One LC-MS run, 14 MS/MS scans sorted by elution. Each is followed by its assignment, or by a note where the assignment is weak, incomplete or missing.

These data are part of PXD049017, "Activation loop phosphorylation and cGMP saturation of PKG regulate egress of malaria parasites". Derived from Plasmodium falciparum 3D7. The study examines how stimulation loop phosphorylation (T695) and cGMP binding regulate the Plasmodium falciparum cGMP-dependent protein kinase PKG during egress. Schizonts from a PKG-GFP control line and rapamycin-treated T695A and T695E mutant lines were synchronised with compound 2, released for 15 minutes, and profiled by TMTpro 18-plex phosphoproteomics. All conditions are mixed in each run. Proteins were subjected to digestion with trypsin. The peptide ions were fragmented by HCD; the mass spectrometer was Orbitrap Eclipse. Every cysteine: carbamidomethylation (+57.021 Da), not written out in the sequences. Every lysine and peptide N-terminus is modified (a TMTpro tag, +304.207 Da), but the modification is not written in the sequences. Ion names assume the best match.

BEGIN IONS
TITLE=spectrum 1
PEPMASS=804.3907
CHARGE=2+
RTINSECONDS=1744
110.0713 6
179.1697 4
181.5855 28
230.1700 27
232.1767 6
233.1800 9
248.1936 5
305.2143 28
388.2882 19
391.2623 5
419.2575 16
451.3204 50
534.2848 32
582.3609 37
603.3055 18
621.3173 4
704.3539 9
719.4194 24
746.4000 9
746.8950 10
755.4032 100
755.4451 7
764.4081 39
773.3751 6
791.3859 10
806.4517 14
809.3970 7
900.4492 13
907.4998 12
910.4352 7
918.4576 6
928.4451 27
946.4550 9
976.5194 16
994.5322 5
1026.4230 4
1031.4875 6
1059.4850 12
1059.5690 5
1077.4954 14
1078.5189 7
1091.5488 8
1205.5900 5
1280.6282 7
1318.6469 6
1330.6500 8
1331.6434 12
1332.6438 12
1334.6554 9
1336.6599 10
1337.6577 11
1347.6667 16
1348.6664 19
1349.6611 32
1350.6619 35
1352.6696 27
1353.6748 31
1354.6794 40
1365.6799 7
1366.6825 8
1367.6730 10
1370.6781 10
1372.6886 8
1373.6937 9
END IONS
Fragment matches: imm(H) (110.07), whole tag (305.21), a1 (391.26), b1 (419.26), y1 (451.32), b2 (534.28), y2 (582.36), b3-H3PO4 (603.31), b4-H3PO4 (704.35), y3 (719.42), p-H3PO4^2+ (755.40), b5-H3PO4 (791.39), y4 (806.45), y5 (907.50), b6-H3PO4 (928.45), y6-H3PO4 (976.52), b6 (1026.42), b7-H3PO4 (1059.49), y7-H3PO4 (1091.55)
Putative IDs: {"NDS[+79.9663]TSHMK": "80%", "NDST[+79.9663]SHMK": "15%"}
Protein's organism: Plasmodium falciparum

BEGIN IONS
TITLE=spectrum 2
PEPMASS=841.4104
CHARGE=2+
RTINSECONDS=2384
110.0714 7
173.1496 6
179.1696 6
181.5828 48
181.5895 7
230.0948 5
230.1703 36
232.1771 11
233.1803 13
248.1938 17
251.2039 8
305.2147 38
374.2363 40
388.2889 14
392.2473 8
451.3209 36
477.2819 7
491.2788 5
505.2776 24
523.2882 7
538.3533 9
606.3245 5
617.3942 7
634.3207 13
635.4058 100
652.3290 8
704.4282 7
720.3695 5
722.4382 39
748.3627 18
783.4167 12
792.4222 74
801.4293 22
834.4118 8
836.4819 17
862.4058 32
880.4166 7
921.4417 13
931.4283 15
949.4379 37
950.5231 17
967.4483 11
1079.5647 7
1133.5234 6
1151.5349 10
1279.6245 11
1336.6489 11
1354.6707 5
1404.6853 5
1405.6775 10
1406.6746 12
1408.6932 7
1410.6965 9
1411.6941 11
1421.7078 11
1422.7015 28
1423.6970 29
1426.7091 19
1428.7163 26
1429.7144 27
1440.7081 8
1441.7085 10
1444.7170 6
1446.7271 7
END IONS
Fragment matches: whole tag (305.21), y1 (451.32), b2-H3PO4 (505.28), y2 (538.35), y3-H2O (617.39), b3-H3PO4 (634.32), y3 (635.41), y4-H2O (704.43), y4 (722.44), b4-H3PO4 (748.36), p-H3PO4^2+ (792.42), y5 (836.48), b5-H3PO4 (862.41), b6-H3PO4 (949.44), y6 (950.52), y7 (1079.56), b8-H3PO4 (1133.52)
Putative IDs: {"S[+79.9663]MENNSPSK": "99%"}
Modifications: phosphorylation on S1 | Matched intensity: 44% | Backbone bonds with an ion: 7 of 8 | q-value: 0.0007 | Protein's organism: Plasmodium falciparum

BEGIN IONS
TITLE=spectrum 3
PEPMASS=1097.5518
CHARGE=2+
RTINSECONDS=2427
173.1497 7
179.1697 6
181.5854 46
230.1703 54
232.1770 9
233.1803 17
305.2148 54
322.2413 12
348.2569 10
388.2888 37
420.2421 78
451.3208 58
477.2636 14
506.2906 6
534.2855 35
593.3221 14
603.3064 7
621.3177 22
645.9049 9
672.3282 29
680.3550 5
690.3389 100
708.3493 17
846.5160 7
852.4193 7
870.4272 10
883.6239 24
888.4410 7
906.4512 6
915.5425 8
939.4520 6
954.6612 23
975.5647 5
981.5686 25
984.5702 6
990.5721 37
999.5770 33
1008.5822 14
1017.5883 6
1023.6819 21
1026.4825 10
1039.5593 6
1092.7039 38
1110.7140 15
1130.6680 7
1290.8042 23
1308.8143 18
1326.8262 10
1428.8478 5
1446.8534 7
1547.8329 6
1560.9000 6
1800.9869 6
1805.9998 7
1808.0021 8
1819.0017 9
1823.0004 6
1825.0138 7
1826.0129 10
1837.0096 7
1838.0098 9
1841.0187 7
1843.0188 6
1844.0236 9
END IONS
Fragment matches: whole tag (305.21), b1 (420.24), y1 (451.32), b2 (477.26), a3 (506.29), b3 (534.29), a4 (593.32), b4-H2O (603.31), b4 (621.32), b5-H3PO4 (690.34), y2 (883.62), b7-H3PO4 (888.44), y3 (954.66), y4-H3PO4 (1023.68), y5-H3PO4 (1110.71), y7-H3PO4 (1308.81)
Putative IDs: {"DGGSS[+79.9663]PTSS[+79.9663]AKK": "60%", "DGGSSPT[+79.9663]SS[+79.9663]AKK": "20%", "DGGSSPTS[+79.9663]S[+79.9663]AKK": "15%"}
Protein's organism: Plasmodium falciparum

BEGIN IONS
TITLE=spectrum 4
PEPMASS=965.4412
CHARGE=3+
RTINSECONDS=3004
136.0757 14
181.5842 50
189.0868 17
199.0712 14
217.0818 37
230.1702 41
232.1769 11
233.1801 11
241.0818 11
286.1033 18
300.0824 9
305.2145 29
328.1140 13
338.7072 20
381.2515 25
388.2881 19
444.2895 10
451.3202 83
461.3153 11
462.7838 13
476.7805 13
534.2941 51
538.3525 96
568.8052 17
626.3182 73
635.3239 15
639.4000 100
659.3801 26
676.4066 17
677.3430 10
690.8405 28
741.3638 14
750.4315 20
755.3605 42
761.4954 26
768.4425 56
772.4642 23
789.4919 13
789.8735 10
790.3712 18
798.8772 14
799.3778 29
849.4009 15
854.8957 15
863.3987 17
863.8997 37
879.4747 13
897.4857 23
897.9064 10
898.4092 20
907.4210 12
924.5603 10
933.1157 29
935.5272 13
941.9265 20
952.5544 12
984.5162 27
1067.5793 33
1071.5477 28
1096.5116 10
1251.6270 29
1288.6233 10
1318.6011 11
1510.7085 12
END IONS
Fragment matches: imm(Y) (136.08), internal TS (189.09), internal ES-H2O (199.07), internal ES (217.08), whole tag (305.21), b3^2+ (338.71), y1 (451.32), b1 (461.32), b5^2+ (476.78), b6^2+ (534.29), y2 (538.35), b7-H3PO4^2+ (568.81), b8-H3PO4^2+ (626.32), y3 (639.40), b3-NH3 (659.38), b3 (676.41), b9-H3PO4^2+ (690.84), y4-H2O (750.43), b10-H3PO4^2+ (755.36), a4 (761.50), y4 (768.44), b4-NH3 (772.46), b4 (789.49), b11-H3PO4^2+ (798.88), b12-H3PO4^2+ (863.40), y5-H2O (879.47), y5 (897.49), a5 (924.56), b5-NH3 (935.53), b5 (952.55), y6 (984.52), b6 (1067.58), y7 (1071.55), b8-H3PO4 (1251.63)
Putative IDs: {"RTNIYDS[+79.9663]DEESESSEETSK": "99%"}
Modifications: phosphorylation on S7 | Matched intensity: 66% | Backbone bonds with an ion: 12 of 18 | Protein's organism: Plasmodium falciparum

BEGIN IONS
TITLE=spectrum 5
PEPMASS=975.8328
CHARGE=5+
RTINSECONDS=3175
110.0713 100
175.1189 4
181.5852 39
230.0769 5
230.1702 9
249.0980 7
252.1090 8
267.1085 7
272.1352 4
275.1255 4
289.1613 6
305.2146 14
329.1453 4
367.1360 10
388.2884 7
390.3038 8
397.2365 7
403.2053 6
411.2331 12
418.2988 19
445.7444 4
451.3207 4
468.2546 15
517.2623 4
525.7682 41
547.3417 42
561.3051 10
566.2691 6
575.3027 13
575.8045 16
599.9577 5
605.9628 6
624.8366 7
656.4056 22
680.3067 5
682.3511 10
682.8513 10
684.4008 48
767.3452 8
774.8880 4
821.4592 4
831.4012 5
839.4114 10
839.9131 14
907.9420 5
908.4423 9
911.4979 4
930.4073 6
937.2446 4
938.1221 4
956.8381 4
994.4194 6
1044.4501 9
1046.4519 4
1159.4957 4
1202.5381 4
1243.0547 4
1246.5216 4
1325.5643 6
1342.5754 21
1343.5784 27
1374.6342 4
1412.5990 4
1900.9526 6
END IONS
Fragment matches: imm(H) (110.07), y1 (175.12), internal ND (230.08), internal EH-H2O (249.10), internal HN (252.11), internal EH (267.11), y2-NH3 (272.14), y4-NH3^2+ (275.13), y2 (289.16), whole tag (305.21), internal NDV (329.15), internal HND (367.14), a1 (390.30), y3 (403.21), b4^2+ (411.23), b1 (418.30), b5^2+ (468.25), b6^2+ (525.77), b2 (547.34), y4 (566.27), b7^2+ (575.30), b7^2+ 13C (575.80), b8^2+ (624.84), a3 (656.41), y5 (680.31), b9^2+ (682.35), b9^2+ 13C (682.85), b3 (684.40), y6 (767.35), b11^2+ (774.89), b4 (821.46), b12^2+ (839.41), b12^2+ 13C (839.91), b13^2+ (907.94), b13^2+ 13C (908.44), y7 (930.41), y8 (1044.45), y11 (1342.58), y11 13C (1343.58)
Putative IDs: {"IEHHNDVVDQGEHVQHEETS[+79.9663]DKNS[+79.9663]PSNNYSNYNNR": "60%", "IEHHNDVVDQGEHVQHEET[+79.9663]SDKNS[+79.9663]PSNNYSNYNNR": "25%", "IEHHNDVVDQGEHVQHEET[+79.9663]S[+79.9663]DKNSPSNNYSNYNNR": "10%"}
Protein's organism: Plasmodium falciparum

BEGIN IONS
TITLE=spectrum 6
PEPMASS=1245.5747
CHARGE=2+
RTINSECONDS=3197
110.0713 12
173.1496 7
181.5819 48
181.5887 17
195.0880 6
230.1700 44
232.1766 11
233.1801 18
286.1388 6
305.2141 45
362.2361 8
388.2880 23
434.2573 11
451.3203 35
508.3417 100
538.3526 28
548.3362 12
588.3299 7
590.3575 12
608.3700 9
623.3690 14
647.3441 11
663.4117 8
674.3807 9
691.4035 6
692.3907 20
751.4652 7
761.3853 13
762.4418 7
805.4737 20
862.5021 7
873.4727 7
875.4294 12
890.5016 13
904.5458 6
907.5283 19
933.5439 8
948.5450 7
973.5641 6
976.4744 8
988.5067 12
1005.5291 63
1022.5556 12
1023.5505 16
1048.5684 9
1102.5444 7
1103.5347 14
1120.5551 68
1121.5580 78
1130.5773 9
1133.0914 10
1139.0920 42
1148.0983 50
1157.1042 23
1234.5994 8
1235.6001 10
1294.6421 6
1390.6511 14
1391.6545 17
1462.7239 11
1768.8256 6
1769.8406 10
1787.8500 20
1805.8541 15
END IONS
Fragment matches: whole tag (305.21), b1 (434.26), y1 (451.32), y2 (508.34), b2 (590.36), y3 (623.37), a3 (663.41), b3-NH3 (674.38), b3 (691.40), y4-H3PO4 (692.39), b4 (762.44), y5-H3PO4 (805.47), a5 (862.50), b5-NH3 (873.47), b5 (890.50), y6-H3PO4 (904.55), b6-NH3 (988.51), b6 (1005.53), b7-H2O (1102.54), b7-NH3 (1103.53), b7 (1120.56), b7 13C (1121.56), b8 (1234.60), b8 13C (1235.60), b10-H3PO4 (1390.65), b10-H3PO4 13C (1391.65)
Putative IDs: {"ERTAQDDNSS[+79.9663]VLS[+79.9663]DGK": "70%", "ERTAQDDNS[+79.9663]SVLS[+79.9663]DGK": "30%"}
Protein's organism: Plasmodium falciparum

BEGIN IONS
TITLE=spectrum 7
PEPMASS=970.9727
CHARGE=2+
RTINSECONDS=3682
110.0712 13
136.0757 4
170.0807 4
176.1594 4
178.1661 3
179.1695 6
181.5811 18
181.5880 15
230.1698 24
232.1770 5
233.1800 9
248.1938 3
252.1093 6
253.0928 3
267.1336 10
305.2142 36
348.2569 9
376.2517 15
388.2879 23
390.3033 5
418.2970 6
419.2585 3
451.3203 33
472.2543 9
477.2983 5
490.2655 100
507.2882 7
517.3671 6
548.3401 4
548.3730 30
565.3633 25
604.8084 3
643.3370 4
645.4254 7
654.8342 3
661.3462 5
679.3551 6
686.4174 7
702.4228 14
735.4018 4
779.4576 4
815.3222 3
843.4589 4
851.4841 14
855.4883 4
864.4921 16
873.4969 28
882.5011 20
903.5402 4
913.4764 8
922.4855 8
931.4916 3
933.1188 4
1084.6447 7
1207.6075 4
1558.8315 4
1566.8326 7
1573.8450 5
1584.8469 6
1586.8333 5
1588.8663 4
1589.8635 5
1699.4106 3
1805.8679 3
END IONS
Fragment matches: imm(H) (110.07), whole tag (305.21), a1 (348.26), b1 (376.25), y1 (451.32), b2 (477.30), y2-NH3 (548.34), y2 (565.36), b4-H3PO4 (661.35), y3 (702.42), y7-H3PO4 (1084.64)
Putative IDs: {"ATS[+79.9663]DLSS[+79.9663]IHNK": "45%", "ATS[+79.9663]DLS[+79.9663]SIHNK": "40%", "ATSDLS[+79.9663]S[+79.9663]IHNK": "10%"}
Protein's organism: Plasmodium falciparum

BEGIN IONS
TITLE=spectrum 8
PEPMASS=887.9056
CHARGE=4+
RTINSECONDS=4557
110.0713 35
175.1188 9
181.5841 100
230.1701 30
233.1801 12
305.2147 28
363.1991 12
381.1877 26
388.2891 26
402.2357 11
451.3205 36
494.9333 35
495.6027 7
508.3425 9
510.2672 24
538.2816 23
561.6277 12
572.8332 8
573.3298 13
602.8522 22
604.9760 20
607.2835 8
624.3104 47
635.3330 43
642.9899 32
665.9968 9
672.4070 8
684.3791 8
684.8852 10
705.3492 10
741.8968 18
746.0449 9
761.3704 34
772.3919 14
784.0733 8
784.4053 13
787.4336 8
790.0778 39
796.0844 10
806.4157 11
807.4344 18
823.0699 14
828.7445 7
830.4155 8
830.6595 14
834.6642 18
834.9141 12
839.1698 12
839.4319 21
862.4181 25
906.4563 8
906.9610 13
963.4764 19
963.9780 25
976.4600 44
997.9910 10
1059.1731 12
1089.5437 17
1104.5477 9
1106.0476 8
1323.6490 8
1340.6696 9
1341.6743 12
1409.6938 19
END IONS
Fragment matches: imm(H) (110.07), y1 (175.12), whole tag (305.21), y3 (363.20), y6^2+ (381.19), b5^3+ (402.24), b7^3+ (494.93), y4 (510.27), b9^3+ (561.63), b5^2+ (602.85), y5-NH3 (607.28), y5 (624.31), b3 (635.33), b6^2+ (684.38), b6^2+ 13C (684.89), b7^2+ (741.90), y6 (761.37), b4 (772.39), b8^2+ (806.42), y7 (862.42), b10^2+ (906.46), b10^2+ 13C (906.96), b11^2+ (963.48), b11^2+ 13C (963.98), y8 (976.46), b12-H3PO4^2+ (997.99), y9 (1089.54)
Putative IDs: {"TNDHKYDEAENS[+79.9663]S[+79.9663]SLLNTHNFTSR": "45%", "TNDHKYDEAENS[+79.9663]SS[+79.9663]LLNTHNFTSR": "40%", "TNDHKYDEAENSS[+79.9663]S[+79.9663]LLNTHNFTSR": "15%"}
Protein's organism: Plasmodium falciparum

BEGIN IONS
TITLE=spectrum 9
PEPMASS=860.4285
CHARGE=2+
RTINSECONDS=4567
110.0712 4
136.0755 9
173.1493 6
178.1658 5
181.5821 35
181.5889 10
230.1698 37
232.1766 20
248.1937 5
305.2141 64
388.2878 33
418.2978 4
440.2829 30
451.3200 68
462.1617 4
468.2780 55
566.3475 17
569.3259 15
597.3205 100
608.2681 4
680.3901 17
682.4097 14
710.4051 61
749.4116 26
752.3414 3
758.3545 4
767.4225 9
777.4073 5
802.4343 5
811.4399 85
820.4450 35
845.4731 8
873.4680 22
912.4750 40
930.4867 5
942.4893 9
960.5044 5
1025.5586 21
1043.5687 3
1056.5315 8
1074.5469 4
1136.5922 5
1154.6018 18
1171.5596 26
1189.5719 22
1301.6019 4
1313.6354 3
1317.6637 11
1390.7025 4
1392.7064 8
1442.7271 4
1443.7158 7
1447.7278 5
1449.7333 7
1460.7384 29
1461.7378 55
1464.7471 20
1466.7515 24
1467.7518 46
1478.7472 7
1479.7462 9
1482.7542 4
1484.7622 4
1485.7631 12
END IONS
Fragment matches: imm(Y) (136.08), whole tag (305.21), a1 (440.28), y1 (451.32), b1 (468.28), y2 (566.35), a2 (569.33), b2 (597.32), y3 (680.39), a3 (682.41), b3 (710.41), y4-H3PO4 (749.41), p-H3PO4^2+ (811.44), a4 (845.47), b4 (873.47), y5-H3PO4 (912.48), b5-H3PO4 (942.49), y6-H3PO4 (1025.56), b6-H3PO4 (1056.53), y7-H3PO4 (1154.60), b7-H3PO4 (1171.56)
Putative IDs: {"YELYS[+79.9663]NDK": "99%"}
Modifications: phosphorylation on S5 | Matched intensity: 57% | Backbone bonds with an ion: 7 of 7 | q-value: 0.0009 | Protein's organism: Plasmodium falciparum

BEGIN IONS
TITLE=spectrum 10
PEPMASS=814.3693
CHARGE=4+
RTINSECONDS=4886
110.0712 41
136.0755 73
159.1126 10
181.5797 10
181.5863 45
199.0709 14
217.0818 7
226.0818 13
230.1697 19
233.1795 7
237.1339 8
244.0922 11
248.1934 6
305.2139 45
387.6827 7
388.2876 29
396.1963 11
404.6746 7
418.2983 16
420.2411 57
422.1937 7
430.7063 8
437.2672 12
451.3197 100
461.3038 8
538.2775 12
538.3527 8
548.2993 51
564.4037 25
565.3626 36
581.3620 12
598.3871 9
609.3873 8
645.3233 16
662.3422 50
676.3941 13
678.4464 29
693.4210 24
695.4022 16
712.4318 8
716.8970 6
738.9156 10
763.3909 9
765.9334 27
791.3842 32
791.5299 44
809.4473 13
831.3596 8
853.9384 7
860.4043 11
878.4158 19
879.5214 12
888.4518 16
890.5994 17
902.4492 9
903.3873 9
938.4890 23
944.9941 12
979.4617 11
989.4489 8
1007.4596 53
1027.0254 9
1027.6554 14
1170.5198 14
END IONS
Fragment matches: imm(H) (110.07), imm(Y) (136.08), internal ES-H2O (199.07), internal ES (217.08), internal NE-H2O (226.08), internal HV (237.13), internal NE (244.09), whole tag (305.21), b1 (420.24), y1 (451.32), b2 (548.30), y2 (564.40), b3 (662.34), y3 (678.45), y9-H2O^2+ (695.40), y10-H3PO4^2+ (738.92), a4 (763.39), b4 (791.38), y4 (791.53), y12-H3PO4^2+ (853.94), b5-H2O (860.40), b5 (878.42), y5 (890.60), a6 (979.46), b6-H2O (989.45), b6 (1007.46), y6 (1027.66), b7 (1170.52)
Putative IDs: {"DQNESEYLS[+79.9663]DDS[+79.9663]DQHHVLNLK": "98%"}
Modifications: phosphorylation on S9 and phosphorylation on S12 | Matched intensity: 61% | Backbone bonds with an ion: 13 of 20 | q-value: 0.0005 | Protein's organism: Plasmodium falciparum

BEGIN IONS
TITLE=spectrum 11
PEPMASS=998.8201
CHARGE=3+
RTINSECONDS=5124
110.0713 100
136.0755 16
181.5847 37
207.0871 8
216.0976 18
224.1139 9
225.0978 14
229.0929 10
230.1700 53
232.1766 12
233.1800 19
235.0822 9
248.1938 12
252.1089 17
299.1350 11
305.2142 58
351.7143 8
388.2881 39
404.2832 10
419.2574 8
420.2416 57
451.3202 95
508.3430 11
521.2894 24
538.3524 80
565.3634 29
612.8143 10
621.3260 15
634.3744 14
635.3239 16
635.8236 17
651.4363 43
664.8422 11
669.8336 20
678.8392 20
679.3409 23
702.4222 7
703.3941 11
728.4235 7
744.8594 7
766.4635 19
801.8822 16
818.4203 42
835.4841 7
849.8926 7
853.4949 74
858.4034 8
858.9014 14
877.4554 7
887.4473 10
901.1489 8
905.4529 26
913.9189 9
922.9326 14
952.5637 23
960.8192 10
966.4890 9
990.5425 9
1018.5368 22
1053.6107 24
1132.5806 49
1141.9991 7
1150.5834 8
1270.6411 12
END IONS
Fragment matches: imm(H) (110.07), internal HS-H2O (207.09), internal NH-CO (224.11), internal HS (225.10), internal NN (229.09), internal NH (252.11), whole tag (305.21), b1 (420.24), y1 (451.32), b2 (521.29), y2 (538.35), b3 (634.37), b9-H3PO4^2+ (635.32), b9-H3PO4^2+ 13C (635.82), y3 (651.44), b10-H3PO4^2+ (678.84), b10-H3PO4^2+ 13C (679.34), b4-H3PO4 (703.39), y4 (766.46), b5-H3PO4 (818.42), y5-H2O (835.48), y5 (853.49), b13-H3PO4^2+ (858.40), b13-H3PO4^2+ 13C (858.90), b6-H3PO4 (905.45), y6 (952.56), b7-H3PO4 (1018.54), y7 (1053.61), b8-H3PO4 (1132.58)
Putative IDs: {"DTLS[+79.9663]DSLNHSMNNQTVSDISK": "70%", "DTLSDS[+79.9663]LNHSMNNQTVSDISK": "25%"}
Protein's organism: Plasmodium falciparum

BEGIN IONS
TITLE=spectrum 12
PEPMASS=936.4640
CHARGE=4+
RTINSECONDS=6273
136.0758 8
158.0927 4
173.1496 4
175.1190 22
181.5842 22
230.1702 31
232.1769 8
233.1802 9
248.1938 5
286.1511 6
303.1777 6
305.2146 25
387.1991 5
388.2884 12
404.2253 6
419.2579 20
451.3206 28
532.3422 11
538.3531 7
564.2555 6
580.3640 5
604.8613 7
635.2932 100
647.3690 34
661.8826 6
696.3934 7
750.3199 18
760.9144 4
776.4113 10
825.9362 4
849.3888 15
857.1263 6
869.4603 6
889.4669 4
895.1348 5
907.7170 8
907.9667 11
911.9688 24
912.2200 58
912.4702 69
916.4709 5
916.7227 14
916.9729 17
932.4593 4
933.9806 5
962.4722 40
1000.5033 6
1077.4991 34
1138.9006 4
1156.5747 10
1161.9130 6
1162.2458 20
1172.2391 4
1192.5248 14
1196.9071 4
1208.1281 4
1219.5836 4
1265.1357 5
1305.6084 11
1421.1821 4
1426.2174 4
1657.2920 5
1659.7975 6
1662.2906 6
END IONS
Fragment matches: y1-NH3 (158.09), y1 (175.12), y2-NH3 (286.15), y2 (303.18), whole tag (305.21), y3-NH3 (387.20), y3 (404.23), b1 (419.26), b2 (532.34), y4 (564.26), b5^2+ (604.86), y5 (635.29), b3 (647.37), b6^2+ (661.88), b7-H3PO4^2+ (696.39), y6 (750.32), b8-H3PO4^2+ (760.91), b4 (776.41), y7 (849.39), y12^2+ (869.46), p-H3PO4^4+ (911.97), p-H3PO4^4+ 13C (912.22), p-H3PO4^4+ 13C2 (912.47), y13^2+ (933.98), y8 (962.47), y9 (1077.50), y10 (1192.52), y11 (1305.61)
Putative IDs: {"NIDEKNS[+79.9663]EEEEKLDDIVDACTQR": "99%"}
Modifications: phosphorylation on S7 | Matched intensity: 65% | Backbone bonds with an ion: 19 of 22 | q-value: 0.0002 | Protein's organism: Plasmodium falciparum

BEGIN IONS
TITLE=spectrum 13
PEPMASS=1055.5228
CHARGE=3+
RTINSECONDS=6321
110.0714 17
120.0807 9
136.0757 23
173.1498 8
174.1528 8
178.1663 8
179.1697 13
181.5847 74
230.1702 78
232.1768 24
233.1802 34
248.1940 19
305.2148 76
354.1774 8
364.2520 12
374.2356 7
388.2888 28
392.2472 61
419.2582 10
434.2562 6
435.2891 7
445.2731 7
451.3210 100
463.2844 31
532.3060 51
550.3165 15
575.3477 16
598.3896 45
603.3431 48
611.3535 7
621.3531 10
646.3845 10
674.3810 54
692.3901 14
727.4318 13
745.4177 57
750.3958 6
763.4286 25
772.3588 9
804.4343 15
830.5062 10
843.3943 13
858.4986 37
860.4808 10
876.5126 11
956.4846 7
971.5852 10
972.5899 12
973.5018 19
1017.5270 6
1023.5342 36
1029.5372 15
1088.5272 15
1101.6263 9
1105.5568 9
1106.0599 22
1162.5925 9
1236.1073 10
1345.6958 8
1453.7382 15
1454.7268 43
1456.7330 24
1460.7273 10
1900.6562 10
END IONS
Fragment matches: imm(F) (120.08), whole tag (305.21), a1 (364.25), b1 (392.25), a2 (435.29), b2-H2O (445.27), y1 (451.32), b2 (463.28), b3-H3PO4 (532.31), y2 (598.39), b4-H3PO4 (603.34), b5-H3PO4 (674.38), y3 (727.43), b6-H3PO4 (745.42), internal DDSK (750.40), b5 (772.36), y8^2+ (804.43), b6 (843.39), b7-H3PO4 (858.50), b7 (956.48), b8-H3PO4 (971.59), y5 (973.50), y6 (1088.53)
Putative IDs: {"SAS[+79.9663]AAAILEEDDSKDDMEFK": "99%"}
Modifications: phosphorylation on S3 | Matched intensity: 49% | Backbone bonds with an ion: 11 of 19 | Protein's organism: Plasmodium falciparum

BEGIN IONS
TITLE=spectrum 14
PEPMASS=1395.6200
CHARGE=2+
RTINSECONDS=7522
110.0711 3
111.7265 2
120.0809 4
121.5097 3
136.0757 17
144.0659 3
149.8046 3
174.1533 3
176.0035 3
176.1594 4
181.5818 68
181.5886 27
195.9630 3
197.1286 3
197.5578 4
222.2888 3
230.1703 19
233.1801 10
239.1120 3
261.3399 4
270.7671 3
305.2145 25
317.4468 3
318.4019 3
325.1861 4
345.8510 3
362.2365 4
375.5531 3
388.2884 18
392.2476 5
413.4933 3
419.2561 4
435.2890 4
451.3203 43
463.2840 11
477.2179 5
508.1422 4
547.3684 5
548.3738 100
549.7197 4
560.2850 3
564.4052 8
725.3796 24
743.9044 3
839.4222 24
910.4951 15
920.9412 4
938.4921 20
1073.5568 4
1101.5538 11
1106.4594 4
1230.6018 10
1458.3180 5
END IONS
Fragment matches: imm(F) (120.08), imm(Y) (136.08), whole tag (305.21), b1 (362.24), a2 (435.29), y1 (451.32), b2 (463.28), y2 (548.37), b4 (725.38), b5 (839.42), a6 (910.50), b6 (938.49), a7 (1073.56), b7 (1101.55), b8 (1230.60)
Putative IDs: {"GTFDNVYEES[+79.9663]CES[+79.9663]FLPK": "99%"}
Modifications: phosphorylation on S10 and phosphorylation on S13 | Matched intensity: 55% | Backbone bonds with an ion: 9 of 16 | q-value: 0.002 | Protein's organism: Plasmodium falciparum